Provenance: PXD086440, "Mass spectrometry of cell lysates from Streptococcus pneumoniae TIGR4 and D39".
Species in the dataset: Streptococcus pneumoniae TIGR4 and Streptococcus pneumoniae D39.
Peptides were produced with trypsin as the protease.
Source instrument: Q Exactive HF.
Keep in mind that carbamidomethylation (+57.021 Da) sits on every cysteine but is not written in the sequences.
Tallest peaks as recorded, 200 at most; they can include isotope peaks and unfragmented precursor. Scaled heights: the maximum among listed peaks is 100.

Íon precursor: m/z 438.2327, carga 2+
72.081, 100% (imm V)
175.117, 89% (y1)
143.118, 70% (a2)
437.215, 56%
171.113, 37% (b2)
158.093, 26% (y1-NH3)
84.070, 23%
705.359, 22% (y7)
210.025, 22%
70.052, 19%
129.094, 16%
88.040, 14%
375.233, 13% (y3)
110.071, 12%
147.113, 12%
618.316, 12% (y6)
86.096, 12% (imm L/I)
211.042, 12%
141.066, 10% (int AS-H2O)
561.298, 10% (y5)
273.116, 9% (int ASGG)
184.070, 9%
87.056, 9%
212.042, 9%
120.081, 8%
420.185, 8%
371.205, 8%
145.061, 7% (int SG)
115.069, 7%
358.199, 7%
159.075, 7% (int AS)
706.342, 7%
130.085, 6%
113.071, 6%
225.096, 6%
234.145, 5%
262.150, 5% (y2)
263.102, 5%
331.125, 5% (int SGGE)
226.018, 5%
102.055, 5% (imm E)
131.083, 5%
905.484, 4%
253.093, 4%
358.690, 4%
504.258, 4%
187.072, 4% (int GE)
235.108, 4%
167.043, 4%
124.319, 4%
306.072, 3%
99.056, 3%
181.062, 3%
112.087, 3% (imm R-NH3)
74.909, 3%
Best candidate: VASGGELSR
Confidence in the match: 99%
Lower-ranked matches: none close
Modifications: none; Elemental formula: C35H62N12O14; Backbone bonds with an ion: 6 of 8; Source protein: DNA repair protein RecN (recN, A0A0H2ZQS2); Protein positions: 429-437; Taxon: Streptococcus pneumoniae; Precursor neutral mass: 874.451 Da; Order taken from the database: V1-A2, G5-E6